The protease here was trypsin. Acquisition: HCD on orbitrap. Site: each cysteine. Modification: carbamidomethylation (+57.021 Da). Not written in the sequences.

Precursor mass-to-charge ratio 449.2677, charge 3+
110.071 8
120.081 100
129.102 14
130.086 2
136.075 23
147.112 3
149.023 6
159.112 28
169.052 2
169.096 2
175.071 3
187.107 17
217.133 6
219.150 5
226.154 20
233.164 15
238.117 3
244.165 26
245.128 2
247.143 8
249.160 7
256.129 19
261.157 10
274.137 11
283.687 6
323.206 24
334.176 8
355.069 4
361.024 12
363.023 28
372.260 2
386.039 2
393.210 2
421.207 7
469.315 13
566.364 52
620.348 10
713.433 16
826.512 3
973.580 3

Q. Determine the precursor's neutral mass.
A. 1344.781 Da. Working: subtract the proton mass 1.00728 from the m/z, then multiply by 3.

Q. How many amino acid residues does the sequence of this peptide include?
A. Peptide length = 12 residues.

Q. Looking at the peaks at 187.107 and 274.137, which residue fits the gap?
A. A residue mass of 87.032, that of serine (S), matches the observed gap of 87.030.

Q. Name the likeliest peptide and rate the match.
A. VSSVFIFPPKPK (firm)

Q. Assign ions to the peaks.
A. 120.081 immonium F, 129.102 y1-18, 130.086 y1-17, 147.112 y1, 159.112 a2, 169.096 b2-18, 175.071 int SS, 187.107 b2, 217.133 int FP-28, 219.150 int VF-28, 226.154 y2-18, 233.164 int FI-28, 244.165 y2, 245.128 int FP, 247.143 int VF, 256.129 b3-18, 261.157 int FI, 274.137 b3, 283.687 y5(2+), 323.206 int PPK, 334.176 int SVF, 372.260 y3, 421.207 int SSVF, 469.315 y4, 566.364 y5, 713.433 y6, 826.512 y7, 973.580 y8